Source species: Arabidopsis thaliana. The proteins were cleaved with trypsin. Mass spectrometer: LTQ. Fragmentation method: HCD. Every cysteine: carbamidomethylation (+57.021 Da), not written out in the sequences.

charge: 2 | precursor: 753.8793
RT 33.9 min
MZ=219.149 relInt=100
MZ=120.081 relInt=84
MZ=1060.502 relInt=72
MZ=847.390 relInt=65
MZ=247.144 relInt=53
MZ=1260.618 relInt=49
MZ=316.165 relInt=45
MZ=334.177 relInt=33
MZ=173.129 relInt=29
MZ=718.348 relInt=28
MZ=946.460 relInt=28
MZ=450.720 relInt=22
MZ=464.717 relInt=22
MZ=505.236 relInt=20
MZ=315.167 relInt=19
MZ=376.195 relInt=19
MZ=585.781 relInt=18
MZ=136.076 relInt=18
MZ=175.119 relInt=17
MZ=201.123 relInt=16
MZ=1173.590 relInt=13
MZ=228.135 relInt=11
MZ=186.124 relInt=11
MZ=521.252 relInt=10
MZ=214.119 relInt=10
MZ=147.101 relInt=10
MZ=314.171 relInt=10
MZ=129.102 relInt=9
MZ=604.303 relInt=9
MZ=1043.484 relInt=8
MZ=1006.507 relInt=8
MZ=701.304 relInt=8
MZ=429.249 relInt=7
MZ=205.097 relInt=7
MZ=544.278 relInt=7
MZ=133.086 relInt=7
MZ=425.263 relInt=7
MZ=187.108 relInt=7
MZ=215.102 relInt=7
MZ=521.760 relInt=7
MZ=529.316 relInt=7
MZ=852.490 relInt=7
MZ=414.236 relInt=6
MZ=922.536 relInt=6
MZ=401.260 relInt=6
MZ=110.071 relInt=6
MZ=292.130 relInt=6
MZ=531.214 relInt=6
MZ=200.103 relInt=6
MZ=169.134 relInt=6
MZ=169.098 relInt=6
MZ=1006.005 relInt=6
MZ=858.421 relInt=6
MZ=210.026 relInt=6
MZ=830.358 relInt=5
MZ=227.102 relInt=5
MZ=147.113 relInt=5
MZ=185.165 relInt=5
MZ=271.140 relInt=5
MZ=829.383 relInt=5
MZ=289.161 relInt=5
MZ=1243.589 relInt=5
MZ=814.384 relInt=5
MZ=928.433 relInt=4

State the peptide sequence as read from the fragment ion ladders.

The precursor has m/z 753.8793 and charge 2+, which gives a neutral mass of 1505.744 Da.

y series (read from the C-terminus; start 19.018, water plus a proton):
y1 175.119: +156.101 = R
y2 289.161: +114.042 = N
y3 376.195: +87.034 = S
y4 505.236: +129.041 = E
y5 604.303: +99.067 = V
y6 718.348: +114.045 = N
y7 847.390: +129.042 = E
y8 946.460: +99.070 = V
y9 1060.502: +114.042 = N
y10 1173.590: +113.088 = L/I
y11 1260.618: +87.028 = S
The last y ion falls 246.13 short of MH+, which corresponds to a gap that could be F + V

b series (read from the N-terminus; start 1.007, a proton):
b2 247.144: +246.137 = a gap that could be F + V
b3 334.177: +87.033 = S

Reading, N- to C-terminus: <gap 246.137>SLNVENVESNR (unresolved stretches are given as masses). Leu and Ile weigh the same, so both are written L.

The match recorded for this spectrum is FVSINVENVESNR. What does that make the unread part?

246.137 = FV (calculated 246.137)
The peptide's calculated mass is 1505.747 Da.

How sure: 99%
Peak labels:
imm(F) 120.081
internal-VS-H2O 169.098
internal-SI-CO 173.129
y1 175.119
internal-NV-CO 186.124
internal-VS 187.108
internal-SI 201.123
internal-NV 214.119
a2 219.149
internal-IN 228.135
b2 247.144
y2 289.161
internal-SIN 315.167
b3-H2O 316.165
b3 334.177
y3 376.195
internal-VSIN 414.236
b4-H2O 429.249
y4 505.236
b5-NH3 544.278
y5 604.303
y6 718.348
y7-H2O 829.383
y7-NH3 830.358
y7 847.390
y8 946.460
y9-NH3 1043.484
y9 1060.502
y10 1173.590
y11-NH3 1243.589
y11 1260.618